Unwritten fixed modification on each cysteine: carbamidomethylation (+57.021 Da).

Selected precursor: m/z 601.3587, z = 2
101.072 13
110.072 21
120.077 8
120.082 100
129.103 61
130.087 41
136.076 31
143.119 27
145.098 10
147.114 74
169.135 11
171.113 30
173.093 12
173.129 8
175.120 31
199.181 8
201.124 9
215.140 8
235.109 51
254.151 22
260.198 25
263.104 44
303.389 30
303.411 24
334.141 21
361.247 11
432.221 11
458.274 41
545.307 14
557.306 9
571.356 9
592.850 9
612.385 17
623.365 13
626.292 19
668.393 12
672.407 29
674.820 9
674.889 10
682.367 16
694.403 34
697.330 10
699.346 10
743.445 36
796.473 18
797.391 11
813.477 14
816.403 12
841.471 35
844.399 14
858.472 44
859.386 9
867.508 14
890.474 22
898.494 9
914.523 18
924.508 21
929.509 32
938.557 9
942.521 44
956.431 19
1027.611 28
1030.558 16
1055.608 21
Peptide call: RGPLQAAFTIK
Match probability: 99%
Modified residues: none
Formula: C55H92N16O14
Bonds covered: 5 of 10
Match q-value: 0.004
Taxon: Drosophila melanogaster
Order not shown by the fragments: R1-A6
Marked peaks: 101.072 -> Q immonium, 120.082 -> F immonium, 129.103 -> y1-H2O, 130.087 -> y1-NH3, 147.114 -> y1, 260.198 -> y2, 361.247 -> y3, 592.850 -> prec-NH3++, 623.365 -> b6, 694.403 -> b7, 813.477 -> a8, 841.471 -> b8, 914.523 -> a9, 924.508 -> b9-H2O, 942.521 -> b9, 1027.611 -> a10, 1055.608 -> b10

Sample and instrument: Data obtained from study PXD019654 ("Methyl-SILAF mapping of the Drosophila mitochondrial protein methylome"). Origin (species): Drosophila melanogaster. The digest was prepared with trypsin. Acquired with HCD fragmentation.